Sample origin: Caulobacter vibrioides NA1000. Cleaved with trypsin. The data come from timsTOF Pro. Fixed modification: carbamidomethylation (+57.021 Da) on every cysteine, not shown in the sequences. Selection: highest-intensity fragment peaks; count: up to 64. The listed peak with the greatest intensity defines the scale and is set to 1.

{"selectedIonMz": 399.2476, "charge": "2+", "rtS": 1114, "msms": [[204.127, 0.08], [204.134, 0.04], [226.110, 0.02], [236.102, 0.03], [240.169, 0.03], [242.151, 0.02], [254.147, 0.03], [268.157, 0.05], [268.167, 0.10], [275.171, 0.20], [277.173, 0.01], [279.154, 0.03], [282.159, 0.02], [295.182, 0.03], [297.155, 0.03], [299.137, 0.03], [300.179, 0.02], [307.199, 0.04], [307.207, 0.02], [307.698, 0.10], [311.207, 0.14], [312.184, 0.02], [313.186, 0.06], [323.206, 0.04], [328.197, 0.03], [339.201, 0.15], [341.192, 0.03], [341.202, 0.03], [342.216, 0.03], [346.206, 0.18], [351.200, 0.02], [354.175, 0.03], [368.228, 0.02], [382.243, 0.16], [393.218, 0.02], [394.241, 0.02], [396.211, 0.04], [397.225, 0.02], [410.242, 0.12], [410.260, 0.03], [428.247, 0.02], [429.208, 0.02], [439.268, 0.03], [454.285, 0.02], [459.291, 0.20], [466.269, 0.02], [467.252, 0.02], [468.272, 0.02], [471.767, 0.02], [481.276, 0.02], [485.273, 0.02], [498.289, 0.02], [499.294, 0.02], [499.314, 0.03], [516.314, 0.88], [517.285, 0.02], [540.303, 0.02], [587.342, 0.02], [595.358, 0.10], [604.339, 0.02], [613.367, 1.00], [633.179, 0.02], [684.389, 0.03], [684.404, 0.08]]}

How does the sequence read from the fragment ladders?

The precursor ion at m/z 399.2476 carries charge 2+, so its neutral mass is 796.481 Da.

We read the y series from the C-terminus, starting from water plus a proton (19.018):
y2 204.134: +185.116 = tentatively G + K, order unknown
y3 275.171: +71.037 = A
y4 346.206: +71.035 = A
y5 459.291: +113.085 = L/I
y6 516.314: +57.023 = G
y7 613.367: +97.053 = P
y8 684.404: +71.037 = A
Delta (MH+ - last y): 113.08 = L/I

These steps get as far as LAPGLAA[gap 185.116], leaving the gaps open. Read L as L or I.

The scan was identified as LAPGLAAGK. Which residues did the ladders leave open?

GK weighs 185.116, for the gap of 185.116.
Total: 796.481 Da calculated, 796.481 Da from the precursor.

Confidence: 0.99
Peak labels:
  204.134 y2 +GK
  275.171 y3 +A
  346.206 y4 +A
  459.291 y5 +L
  516.314 y6 +G
  613.367 y7 +P
  684.404 y8 +A
  339.201 b4
  328.197 y4-H2O
  311.207 a4
  242.151 internal-GLA
  268.167 internal-PGL
  313.186 internal-GLAA
  410.242 internal-PGLAA